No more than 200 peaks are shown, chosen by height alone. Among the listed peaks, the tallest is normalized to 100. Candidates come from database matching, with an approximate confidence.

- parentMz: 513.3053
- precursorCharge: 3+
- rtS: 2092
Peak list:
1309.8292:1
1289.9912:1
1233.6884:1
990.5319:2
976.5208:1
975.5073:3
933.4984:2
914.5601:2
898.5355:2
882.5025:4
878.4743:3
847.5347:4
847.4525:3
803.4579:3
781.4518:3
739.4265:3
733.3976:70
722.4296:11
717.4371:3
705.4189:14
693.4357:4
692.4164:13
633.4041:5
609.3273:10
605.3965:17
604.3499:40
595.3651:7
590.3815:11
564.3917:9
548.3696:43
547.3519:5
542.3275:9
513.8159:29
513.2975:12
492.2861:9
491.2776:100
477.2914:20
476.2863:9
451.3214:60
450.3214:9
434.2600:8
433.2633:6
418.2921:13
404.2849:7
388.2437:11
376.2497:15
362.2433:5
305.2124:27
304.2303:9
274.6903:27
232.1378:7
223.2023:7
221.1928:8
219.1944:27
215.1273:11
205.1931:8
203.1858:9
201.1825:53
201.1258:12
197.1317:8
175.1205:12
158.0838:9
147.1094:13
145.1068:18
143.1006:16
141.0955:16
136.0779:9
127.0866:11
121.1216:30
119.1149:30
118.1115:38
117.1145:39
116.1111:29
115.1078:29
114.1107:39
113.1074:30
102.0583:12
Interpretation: [iTRAQ8plex]-ADIEISGPK[iTRAQ8plex] [0.99]
Modifications: an iTRAQ 8-plex tag on the N-terminus and an iTRAQ 8-plex tag on K9 | Calculated mass: 1536.8973 Da | Mass error: -2.1 ppm | Explained intensity: 56% | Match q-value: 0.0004 | Protein's organism: Homo sapiens
Annotated peaks:
| m/z | ion |
|---|---|
| 451.3214 | y1 |
| 548.3696 | y2 |
| 274.6903 | y2++ |
| 605.3965 | y3 |
| 692.4164 | y4 |
| 376.2497 | b1 |
| 491.2776 | b2 |
| 604.3499 | b3 |
| 733.3976 | b4 |
| 990.5319 | b7 |
| 305.2124 | tag ion |
| 113.1074 | reporter ion |
| 114.1107 | reporter ion |
| 115.1078 | reporter ion |
| 116.1111 | reporter ion |
| 117.1145 | reporter ion |
| 118.1115 | reporter ion |
| 119.1149 | reporter ion |
| 121.1216 | reporter ion |

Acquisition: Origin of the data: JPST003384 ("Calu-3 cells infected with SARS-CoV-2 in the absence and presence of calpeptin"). Taxon: Homo sapiens. The sample: strain: Calu-3; material: cells. The enzyme used for digestion was trypsin. MS used: TripleTOF 5600.